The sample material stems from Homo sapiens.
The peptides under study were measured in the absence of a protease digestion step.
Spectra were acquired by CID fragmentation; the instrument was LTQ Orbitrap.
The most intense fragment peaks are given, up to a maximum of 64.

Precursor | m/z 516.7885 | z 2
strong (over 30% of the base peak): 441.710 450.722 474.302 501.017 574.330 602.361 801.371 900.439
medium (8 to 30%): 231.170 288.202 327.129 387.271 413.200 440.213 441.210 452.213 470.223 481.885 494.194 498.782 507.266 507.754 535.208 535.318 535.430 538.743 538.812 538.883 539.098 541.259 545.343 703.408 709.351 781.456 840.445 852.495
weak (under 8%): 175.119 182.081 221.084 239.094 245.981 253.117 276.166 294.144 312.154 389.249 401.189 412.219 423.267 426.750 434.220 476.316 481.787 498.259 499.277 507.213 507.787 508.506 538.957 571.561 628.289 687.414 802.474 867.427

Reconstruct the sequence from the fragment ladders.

In neutral form, the 2+ precursor at m/z 516.7885 has a mass of 1031.562 Da.

y ladder (C-terminus first), start = water + proton (19.018):
y1 175.119: +156.101 = R
y2 288.202: +113.083 = L/I
y3 387.271: +99.069 = V
y4 474.302: +87.031 = S
y5 545.343: +71.041 = A
y6 602.361: +57.018 = G
y7 703.408: +101.047 = T
y8 802.474: +99.066 = V
From the last y ion up to MH+: 230.10 = a gap (could be E + T, or M + V, in either order)

Partial sequence: [230.10 Da]VTGASVLR. Each L may be isoleucine.

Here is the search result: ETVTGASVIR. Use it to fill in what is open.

230.10 = ET (calculated 230.090)
The peptide's calculated mass is 1031.561 Da.

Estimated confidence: 99%
Fragment ions: 175.119 -> y1, 288.202 -> y2, 312.154 -> b3-H2O, 387.271 -> y3, 413.200 -> b4-H2O, 470.223 -> b5-H2O, 474.302 -> y4, 507.787 -> precursor-H2O^2, 541.259 -> b6-H2O, 545.343 -> y5, 602.361 -> y6, 628.289 -> b7-H2O, 703.408 -> y7, 802.474 -> y8, 840.445 -> b9-H2O